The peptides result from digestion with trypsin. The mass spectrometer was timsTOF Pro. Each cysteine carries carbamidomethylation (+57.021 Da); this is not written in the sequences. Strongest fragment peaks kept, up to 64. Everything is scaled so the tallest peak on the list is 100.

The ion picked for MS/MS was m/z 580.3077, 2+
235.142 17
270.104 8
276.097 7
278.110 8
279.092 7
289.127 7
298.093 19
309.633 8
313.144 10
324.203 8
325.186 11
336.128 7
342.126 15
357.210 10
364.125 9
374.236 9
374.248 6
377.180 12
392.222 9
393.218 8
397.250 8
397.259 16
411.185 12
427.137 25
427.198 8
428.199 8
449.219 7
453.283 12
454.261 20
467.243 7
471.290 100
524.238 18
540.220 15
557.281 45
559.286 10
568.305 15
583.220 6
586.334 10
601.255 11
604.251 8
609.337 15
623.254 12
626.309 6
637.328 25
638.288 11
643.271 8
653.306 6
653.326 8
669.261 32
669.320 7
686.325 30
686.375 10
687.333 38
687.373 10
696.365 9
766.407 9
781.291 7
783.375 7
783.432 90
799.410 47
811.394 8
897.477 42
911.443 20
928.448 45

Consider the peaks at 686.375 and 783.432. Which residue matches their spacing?
That is a gap of 97.057, so it matches proline (P) (residue mass 97.053).

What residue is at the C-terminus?
Lysine (K).

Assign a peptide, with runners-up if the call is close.
VYNPTNPNIK (prob. 98%)

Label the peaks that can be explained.
235.142: a2+, 325.186: PNI internal, 357.210: y3-NH3+, 374.236: y3+, 377.180: b3+, 392.222: y7++, 453.283: y4-H2O+, 454.261: y4-NH3+, 471.290: y4+, 557.281: b5-H2O+, 568.305: y5-NH3+, 637.328: PTNPNI internal, 686.375: y6+, 766.407: y7-NH3+, 783.432: y7+, 897.477: y8+

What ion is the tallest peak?
The identity of the m/z 471.290 peak is y4+: the last 4 residues (PNIK), charge 1+.

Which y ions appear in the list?
y3, y4, y6, y7 and y8.